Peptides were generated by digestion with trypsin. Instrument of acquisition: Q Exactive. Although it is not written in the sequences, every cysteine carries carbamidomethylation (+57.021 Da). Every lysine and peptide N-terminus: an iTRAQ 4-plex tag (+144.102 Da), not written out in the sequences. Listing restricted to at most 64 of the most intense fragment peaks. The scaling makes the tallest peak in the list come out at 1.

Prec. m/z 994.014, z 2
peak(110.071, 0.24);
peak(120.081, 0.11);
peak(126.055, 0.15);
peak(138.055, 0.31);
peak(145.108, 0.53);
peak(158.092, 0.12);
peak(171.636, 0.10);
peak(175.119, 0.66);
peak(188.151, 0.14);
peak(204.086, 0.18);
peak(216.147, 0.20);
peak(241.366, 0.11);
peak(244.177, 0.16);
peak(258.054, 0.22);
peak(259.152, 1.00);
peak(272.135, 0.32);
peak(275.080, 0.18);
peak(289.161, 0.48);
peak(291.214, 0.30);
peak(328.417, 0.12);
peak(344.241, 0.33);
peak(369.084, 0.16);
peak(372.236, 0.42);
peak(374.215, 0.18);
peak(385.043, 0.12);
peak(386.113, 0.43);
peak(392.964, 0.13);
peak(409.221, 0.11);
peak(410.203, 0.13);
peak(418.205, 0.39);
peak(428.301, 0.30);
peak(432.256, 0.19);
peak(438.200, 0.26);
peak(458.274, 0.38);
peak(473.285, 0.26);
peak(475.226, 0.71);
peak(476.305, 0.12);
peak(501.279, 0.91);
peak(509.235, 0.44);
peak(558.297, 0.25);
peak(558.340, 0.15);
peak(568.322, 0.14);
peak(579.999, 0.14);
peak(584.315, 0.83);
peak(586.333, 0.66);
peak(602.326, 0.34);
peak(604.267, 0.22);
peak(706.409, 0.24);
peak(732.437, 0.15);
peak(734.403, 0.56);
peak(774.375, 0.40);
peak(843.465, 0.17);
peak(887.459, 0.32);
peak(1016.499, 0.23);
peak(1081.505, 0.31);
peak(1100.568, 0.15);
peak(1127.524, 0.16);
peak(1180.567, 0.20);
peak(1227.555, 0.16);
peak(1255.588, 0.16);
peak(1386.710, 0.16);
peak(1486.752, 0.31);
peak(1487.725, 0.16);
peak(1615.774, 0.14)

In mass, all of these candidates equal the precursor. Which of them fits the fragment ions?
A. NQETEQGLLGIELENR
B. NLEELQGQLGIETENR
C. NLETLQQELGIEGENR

C (NLETLQQELGIEGENR).

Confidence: firm
Fragment ions:
145.108,cleaved tag
158.092,y1-NH3
175.119,y1
259.152,b1
272.135,y2-NH3
289.161,y2
344.241,a2
372.236,b2
418.205,y3
473.285,a3
475.226,y4
501.279,b3
584.315,b4-H2O
602.326,b4
604.267,y5
774.375,y7
843.465,b6
887.459,y8
1016.499,y9
1100.568,b8
1127.524,y10-NH3
1255.588,y11-NH3
1486.752,y13